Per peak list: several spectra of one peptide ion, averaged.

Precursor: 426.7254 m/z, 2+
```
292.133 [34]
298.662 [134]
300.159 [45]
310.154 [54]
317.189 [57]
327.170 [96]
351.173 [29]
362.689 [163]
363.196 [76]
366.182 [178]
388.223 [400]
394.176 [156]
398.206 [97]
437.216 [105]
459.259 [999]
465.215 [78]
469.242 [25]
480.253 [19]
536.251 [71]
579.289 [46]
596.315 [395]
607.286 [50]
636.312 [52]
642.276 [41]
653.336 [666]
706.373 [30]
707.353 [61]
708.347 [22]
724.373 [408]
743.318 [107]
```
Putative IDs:
  GAAGHAAAAR (confidence 99%)
Elemental formula: C34H57N15O11
Residues the ladder does not order: A9-R10
Identified fragments:
317.189 → y3
388.223 → y4
459.259 → y5
596.315 → y6
298.662 → y6^2+
653.336 → y7
327.170 → y7^2+
724.373 → y8
362.689 → y8^2+
398.206 → y9^2+
394.176 → b5
465.215 → b6
536.251 → b7
607.286 → b8
300.159 → y3-NH3
579.289 → y6-NH3
636.312 → y7-NH3
707.353 → y8-NH3
366.182 → a5
437.216 → a6
351.173 → internal HAAA
363.196 → y8^2+ isotope
708.347 → y8-NH3 isotope

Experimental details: The sample under study is from Zea mays. The technique used to fragment the peptides was CID.